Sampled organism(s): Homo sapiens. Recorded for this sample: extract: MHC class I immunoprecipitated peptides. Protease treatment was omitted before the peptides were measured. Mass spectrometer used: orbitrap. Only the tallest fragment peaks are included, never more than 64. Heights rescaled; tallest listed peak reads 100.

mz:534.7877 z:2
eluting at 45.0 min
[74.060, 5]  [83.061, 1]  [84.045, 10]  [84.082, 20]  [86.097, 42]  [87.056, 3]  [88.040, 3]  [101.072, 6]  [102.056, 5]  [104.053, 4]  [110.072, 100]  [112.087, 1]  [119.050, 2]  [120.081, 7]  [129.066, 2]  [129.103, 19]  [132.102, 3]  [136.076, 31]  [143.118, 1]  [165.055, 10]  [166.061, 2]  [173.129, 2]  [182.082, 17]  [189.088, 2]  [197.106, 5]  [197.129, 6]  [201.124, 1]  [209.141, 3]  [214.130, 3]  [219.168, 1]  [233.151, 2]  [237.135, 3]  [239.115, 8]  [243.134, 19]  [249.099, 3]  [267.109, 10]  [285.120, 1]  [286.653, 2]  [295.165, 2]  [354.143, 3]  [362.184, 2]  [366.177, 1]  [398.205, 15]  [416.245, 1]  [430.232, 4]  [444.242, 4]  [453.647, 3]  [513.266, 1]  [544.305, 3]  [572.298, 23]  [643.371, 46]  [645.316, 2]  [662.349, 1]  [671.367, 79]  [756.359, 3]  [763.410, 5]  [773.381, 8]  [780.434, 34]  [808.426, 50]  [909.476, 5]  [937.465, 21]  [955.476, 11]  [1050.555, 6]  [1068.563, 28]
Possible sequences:
- GRMVQVHEL, secure, 99%
Precursor mass error: +5.8 ppm
Matched intensity: 74%
Bond coverage: 6 of 8
Measured neutral mass: 1067.561 Da
Peak labels:
110.072 immonium H
671.367 b(6)
808.426 b(7)
643.371 a(6)
86.097 immonium L/I
780.434 a(7)
1068.563 p
572.298 b(5)
937.465 b(8)
243.134 y(2)-H2O
398.205 y(3)
267.109 internal-HE
84.045 immonium E-H2O
239.115 internal-HE-CO
101.072 immonium Q
102.056 immonium E
909.476 a(8)
197.106 b(2)-NH3
444.242 b(4)
104.053 immonium M
214.130 b(2)
544.305 a(5)
132.102 y(1)
237.135 internal-VH
209.141 internal-VH-CO
249.099 internal-HE-H2O
286.653 b(5)²⁺
366.177 internal-VHE
416.245 a(4)
112.087 immonium R-NH3